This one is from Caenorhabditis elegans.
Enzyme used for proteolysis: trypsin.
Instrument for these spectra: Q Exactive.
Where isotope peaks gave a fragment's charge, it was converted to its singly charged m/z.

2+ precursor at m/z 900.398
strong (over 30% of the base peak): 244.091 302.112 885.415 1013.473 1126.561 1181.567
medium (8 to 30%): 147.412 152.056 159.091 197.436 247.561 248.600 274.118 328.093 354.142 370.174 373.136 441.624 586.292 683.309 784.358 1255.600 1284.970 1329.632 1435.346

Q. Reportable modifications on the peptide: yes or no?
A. Modifications to report: none.

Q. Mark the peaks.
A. 683.309 = y5+; 784.358 = y6+; 885.415 = y7+; 1013.473 = y8+; 1126.561 = y9+; 1255.600 = y10+; 302.112 = b2+; 274.118 = a2+; 244.091 = internal NE; 373.136 = internal NEE; 159.091 = imm. W

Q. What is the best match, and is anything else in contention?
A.
  DWNEELQTTFEMTR | 99%

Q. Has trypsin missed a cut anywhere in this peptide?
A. Missed cleavages: none.

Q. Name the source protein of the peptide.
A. Clustered mitochondria protein homolog (clu-1, P34466), residues 355 to 368.

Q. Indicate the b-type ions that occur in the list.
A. b2.

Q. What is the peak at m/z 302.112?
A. The peak at m/z 302.112 is assigned to b2+, which represents the first 2 residues (DW), charge 1+.